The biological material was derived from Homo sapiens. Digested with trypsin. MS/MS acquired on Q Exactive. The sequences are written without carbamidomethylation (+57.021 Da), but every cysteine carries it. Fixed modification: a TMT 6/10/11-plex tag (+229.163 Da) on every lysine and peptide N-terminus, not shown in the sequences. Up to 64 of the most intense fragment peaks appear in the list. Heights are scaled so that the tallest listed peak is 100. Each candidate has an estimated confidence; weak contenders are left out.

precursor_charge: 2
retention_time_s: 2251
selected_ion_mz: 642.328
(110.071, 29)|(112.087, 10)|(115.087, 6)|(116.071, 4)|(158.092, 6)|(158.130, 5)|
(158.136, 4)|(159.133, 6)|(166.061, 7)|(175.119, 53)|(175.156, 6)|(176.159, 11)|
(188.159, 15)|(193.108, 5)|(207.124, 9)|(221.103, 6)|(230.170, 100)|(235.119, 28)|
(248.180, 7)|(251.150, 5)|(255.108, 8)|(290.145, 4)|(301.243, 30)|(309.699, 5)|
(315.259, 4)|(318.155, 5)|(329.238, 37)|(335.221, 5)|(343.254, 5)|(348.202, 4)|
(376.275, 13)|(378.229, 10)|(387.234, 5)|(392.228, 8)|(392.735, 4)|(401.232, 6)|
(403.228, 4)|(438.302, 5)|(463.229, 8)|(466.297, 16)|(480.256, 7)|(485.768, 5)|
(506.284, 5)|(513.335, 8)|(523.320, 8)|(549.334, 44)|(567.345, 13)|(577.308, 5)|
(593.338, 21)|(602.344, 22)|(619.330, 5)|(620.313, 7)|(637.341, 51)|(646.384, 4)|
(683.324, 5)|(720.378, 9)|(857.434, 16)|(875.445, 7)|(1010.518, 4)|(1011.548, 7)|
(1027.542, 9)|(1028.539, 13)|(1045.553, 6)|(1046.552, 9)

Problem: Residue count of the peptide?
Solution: It contains 8 residues.

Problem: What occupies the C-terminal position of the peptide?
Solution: The residue is arginine (R).

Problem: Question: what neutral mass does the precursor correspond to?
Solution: 1282.641 Da, which is the difference m/z − 1.00728 multiplied by 2.

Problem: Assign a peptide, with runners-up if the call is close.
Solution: VHT(+79.97)PHLDR
P(correct): 99%

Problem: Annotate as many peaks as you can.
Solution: 230.170 = tag ion, 175.119 = y1+, 637.341 = y5+, 549.334 = b3-H3PO4+, 329.238 = b1+, 301.243 = a1+, 110.071 = imm. H, 235.119 = int. PH, 593.338 = prec-H3PO4++, 466.297 = b2+, 857.434 = y7-H3PO4+, 112.087 = imm. R-NH3, 207.124 = int. PH-CO, 720.378 = y6-H3PO4+, 392.228 = b5-H3PO4++, 463.229 = int. PHLD, 620.313 = y5-NH3+, 1011.548 = b7-H3PO4+, 158.092 = y1-NH3+, 506.284 = b7-H3PO4++, 619.330 = y5-H2O+, 438.302 = a2+, 251.150 = int. HL, 290.145 = y2+, 403.228 = y3+, 348.202 = int. PHL, 646.384 = b4-H3PO4+

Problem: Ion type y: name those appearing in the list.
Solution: y1, y2, y3 and y5.

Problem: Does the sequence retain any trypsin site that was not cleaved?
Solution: The peptide contains none.